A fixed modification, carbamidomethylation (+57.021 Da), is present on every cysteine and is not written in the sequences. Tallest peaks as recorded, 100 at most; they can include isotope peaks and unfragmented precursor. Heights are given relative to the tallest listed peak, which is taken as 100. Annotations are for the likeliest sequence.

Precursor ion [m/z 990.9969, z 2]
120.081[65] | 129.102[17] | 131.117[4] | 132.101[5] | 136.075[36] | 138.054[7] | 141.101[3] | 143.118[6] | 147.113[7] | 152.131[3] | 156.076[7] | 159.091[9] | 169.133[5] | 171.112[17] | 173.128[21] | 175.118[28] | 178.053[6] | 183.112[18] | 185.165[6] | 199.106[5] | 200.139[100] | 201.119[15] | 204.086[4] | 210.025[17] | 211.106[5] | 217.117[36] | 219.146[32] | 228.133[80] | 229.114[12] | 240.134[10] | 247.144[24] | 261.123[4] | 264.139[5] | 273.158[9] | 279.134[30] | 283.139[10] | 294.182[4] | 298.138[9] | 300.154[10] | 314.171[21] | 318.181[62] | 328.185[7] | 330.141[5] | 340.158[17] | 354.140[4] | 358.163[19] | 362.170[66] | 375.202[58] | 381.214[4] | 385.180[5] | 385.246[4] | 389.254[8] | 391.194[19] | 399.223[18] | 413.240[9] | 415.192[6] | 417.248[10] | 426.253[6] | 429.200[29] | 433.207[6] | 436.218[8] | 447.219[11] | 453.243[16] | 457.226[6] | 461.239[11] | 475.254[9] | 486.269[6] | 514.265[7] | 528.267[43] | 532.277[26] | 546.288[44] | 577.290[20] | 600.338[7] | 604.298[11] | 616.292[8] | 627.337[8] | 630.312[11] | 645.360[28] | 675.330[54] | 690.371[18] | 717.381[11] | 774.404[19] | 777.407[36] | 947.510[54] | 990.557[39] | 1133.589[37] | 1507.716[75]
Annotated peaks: 175.118 -> y(1) +R; 391.194 -> y(3) +SE; 577.290 -> y(5) +SV; 690.371 -> y(6) +L; 777.407 -> y(7) +S; 947.510 -> y(9) +GL; 1133.589 -> y(11) +GE; 228.133 -> b(2) +NI; 375.202 -> b(3) +F; 211.106 -> b(2)-NH3; 200.139 -> a(2); 300.154 -> int(EGL); 120.081 -> imm(F)
Candidates, best first:
- NIFVNGTTGEGLSLSVSER with an M+1 precursor, probability 90%
Monoisotopic mass: 1978.9960 Da
Share of listed intensity explained: 31%
Observed mass: 1979.979 Da (M+1 peak)
Order not shown by the fragments: N1-I2, V4-T8, G9-E10, G11-L12, S15-V16, S17-E18

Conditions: The sample material stems from Mus musculus. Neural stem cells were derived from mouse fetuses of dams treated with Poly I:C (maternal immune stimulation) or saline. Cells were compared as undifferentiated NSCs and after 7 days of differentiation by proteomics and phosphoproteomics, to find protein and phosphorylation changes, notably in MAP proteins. Sample details: material: neural stem cell line from fetal forebrain. Protease: trypsin. Instrument | Q Exactive.